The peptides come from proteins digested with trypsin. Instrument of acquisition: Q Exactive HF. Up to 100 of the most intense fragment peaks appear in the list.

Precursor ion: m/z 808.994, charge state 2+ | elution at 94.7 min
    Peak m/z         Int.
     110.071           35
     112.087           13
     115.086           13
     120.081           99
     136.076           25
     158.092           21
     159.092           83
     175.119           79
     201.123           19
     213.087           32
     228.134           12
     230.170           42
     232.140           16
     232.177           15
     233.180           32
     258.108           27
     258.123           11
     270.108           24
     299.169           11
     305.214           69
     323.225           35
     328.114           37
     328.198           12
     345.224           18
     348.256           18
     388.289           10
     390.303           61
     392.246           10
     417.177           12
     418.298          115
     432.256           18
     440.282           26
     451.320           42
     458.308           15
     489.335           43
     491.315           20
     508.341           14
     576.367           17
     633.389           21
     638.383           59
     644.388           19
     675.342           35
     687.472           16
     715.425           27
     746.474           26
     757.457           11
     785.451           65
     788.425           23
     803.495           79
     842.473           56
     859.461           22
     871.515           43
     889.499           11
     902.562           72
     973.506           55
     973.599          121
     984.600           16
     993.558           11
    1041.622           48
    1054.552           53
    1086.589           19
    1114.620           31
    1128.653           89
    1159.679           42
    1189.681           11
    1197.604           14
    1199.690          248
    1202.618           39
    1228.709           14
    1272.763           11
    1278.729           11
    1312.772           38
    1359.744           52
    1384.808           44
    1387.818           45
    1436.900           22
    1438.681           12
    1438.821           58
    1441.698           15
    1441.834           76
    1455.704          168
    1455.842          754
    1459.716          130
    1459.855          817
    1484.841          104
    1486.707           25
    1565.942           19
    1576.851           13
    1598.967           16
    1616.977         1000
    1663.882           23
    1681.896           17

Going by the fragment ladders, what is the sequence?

A neutral mass of 1615.973 Da follows from the precursor at m/z 808.994 with charge 2+.

With water plus a proton (19.018) as the starting point, the y ladder from the C-terminus reads:
y1 175.119: +156.101 = R
y2 232.140: +57.021 = G
y3 345.224: +113.084 = L/I
y4 458.308: +113.084 = L/I
y5 644.388: +186.080 = W
y6 715.425: +71.037 = A
y ion 871.515: +156.090 = a gap that fits R, or G + V (order open)
y ion 984.600: +113.085 = L/I
y ion 1041.622: +57.022 = G
y ion 1128.653: +87.031 = S
y ion 1199.690: +71.037 = A
Subtracting the last y ion from MH+: 417.29 = L/I with the terminal +304.21

b series read N-terminus first; origin at a proton (1.007):
b1 418.298: +417.291 = L/I with the terminal +304.21
b2 489.335: +71.037 = A
b3 576.367: +87.032 = S
b4 633.389: +57.022 = G
b5 746.474: +113.085 = L/I
b6 803.495: +57.021 = G
b7 902.562: +99.067 = V
b8 973.599: +71.037 = A
b9 1159.679: +186.080 = W
b10 1272.763: +113.084 = L/I
What remains between the final b ion and the whole peptide (MH+, less water)? 326.21 = an unread stretch

For the matched peptide, (tmtpro)-IASGLGVAWIIGR, the calculated mass is 1615.973 Da. Note that the steps do not separate L from I.

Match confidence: confident
Peaks accounted for:
| m/z | ion |
|---|---|
| 112.087 | R-17 immonium |
| 158.092 | y_1-17 |
| 159.092 | W immonium |
| 175.119 | y_1 |
| 228.134 | internal-GLG |
| 232.140 | y_2 |
| 305.214 | whole tag |
| 328.198 | y_3-17 |
| 345.224 | y_3 |
| 390.303 | a_1 |
| 418.298 | b_1 |
| 458.308 | y_4 |
| 489.335 | b_2 |
| 576.367 | b_3 |
| 633.389 | b_4 |
| 644.388 | y_5 |
| 715.425 | y_6 |
| 746.474 | b_5 |
| 803.495 | b_6 |
| 871.515 | y_8 |
| 902.562 | b_7 |
| 973.599 | b_8 |
| 984.600 | y_9 |
| 1041.622 | y_10 |
| 1128.653 | y_11 |
| 1159.679 | b_9 |
| 1199.690 | y_12 |
| 1272.763 | b_10 |
| 1616.977 | precursor |